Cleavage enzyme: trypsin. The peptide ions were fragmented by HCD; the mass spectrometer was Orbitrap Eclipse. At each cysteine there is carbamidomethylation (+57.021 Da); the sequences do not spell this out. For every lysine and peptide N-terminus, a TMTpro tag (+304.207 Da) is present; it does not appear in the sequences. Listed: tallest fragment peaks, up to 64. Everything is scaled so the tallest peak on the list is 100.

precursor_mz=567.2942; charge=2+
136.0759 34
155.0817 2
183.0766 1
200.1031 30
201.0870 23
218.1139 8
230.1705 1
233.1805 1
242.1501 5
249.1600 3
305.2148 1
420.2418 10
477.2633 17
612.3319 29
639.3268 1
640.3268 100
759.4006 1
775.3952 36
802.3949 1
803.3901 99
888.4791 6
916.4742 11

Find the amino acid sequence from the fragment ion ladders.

Since the precursor at m/z 567.2942 has charge 2+, its neutral mass is 1132.574 Da.

From the N-terminus, the b series, with one proton (1.007) as its origin:
b1 420.2418: +419.2345 = D with the terminal +304.21
b2 477.2633: +57.0215 = G
b3 640.3268: +163.0635 = Y
b4 803.3901: +163.0633 = Y
b5 916.4742: +113.0841 = L/I
Remainder from the last b ion to MH+ minus water: 199.10 = perhaps A + Q (order unknown)

Result: DGYYL<gap 199.10>, incomplete where a mass is shown. Mass does not tell L from I, so L stands for either.

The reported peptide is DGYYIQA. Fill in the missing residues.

199.10 Da is QA, whose residues add up to 199.096.
Total: 1132.573 Da calculated, 1132.574 Da from the precursor.

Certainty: almost certain, 98%
Annotated peaks:
Imm-Y 136.0759
y2-H2O 200.1031
y2-NH3 201.0870
y2 218.1139
internal-IQ 242.1501
cleaved tag 305.2148
b1 420.2418
b2 477.2633
a3 612.3319
b3 640.3268
a4 775.3952
b4 803.3901
a5 888.4791
b5 916.4742